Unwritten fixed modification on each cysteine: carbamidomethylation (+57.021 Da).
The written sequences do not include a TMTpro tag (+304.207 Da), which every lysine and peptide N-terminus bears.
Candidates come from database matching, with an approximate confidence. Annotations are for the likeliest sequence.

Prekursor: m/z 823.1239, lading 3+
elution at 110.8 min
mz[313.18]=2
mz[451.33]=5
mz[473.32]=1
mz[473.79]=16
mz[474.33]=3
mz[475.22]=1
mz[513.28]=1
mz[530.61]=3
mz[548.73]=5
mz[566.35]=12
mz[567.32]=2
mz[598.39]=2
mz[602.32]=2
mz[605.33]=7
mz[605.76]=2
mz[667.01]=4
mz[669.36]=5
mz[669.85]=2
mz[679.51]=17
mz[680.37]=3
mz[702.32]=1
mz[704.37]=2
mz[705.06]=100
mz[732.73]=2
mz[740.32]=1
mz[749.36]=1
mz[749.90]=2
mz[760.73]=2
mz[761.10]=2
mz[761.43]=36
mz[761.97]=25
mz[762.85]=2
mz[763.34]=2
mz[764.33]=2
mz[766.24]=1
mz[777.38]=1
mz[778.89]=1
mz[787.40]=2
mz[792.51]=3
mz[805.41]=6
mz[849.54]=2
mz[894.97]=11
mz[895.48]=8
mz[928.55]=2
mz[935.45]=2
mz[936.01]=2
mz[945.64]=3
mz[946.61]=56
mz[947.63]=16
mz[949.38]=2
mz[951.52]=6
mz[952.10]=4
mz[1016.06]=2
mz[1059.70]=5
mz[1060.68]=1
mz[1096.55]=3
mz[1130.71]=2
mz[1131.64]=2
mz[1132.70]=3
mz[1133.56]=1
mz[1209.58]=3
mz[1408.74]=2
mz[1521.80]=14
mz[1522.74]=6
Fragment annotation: 451.33: y1 +K, 566.35: y2 +D, 679.51: y3 +L, 792.51: y4 +I, 946.61: y6 +PG, 473.79: y6 2+, 1059.70: y7 +L, 1130.71: y8 +A, 763.34: b4, 949.38: b6 +DA, 1096.55: b7 +F, 1209.58: b8 +L, 605.33: b8 2+, 669.36: b9 2+ +Q, 1408.74: b10 +A, 705.06: b10 2+, 1521.80: b11 +L, 761.43: b11 2+, 894.97: b14 2+ +PGI, 951.52: b15 2+ +L, 928.55: y6-H2O, 567.32: y2 iso1, 680.37: y3 iso1, 764.33: b4 iso1, 947.63: y6 iso1, 1060.68: y7 iso1, 1522.74: b11 iso1
Possible peptides:
1. DDEVDAFLQALPGILDK (99%)
Modified residues: only the fixed ones | Formula: C99[13C]14H181N21[15N]4O35 | Precursor error: -0.2 ppm | Share of listed intensity explained: 76% | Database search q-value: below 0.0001 | Protein match: Acetylornithine aminotransferase (argD, A0A291Q3S8) | Location: 373-389 | Stretches of unproven order: D1-V4, D5-A6, P12-G13

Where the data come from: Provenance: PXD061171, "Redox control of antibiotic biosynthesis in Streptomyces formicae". Organism of origin: Streptomyces formicae. Enzyme: trypsin. Peptides were fragmented with CID and the spectra were recorded on Orbitrap Eclipse. Fragments were measured at unit resolution, so match them within 0.5 m/z.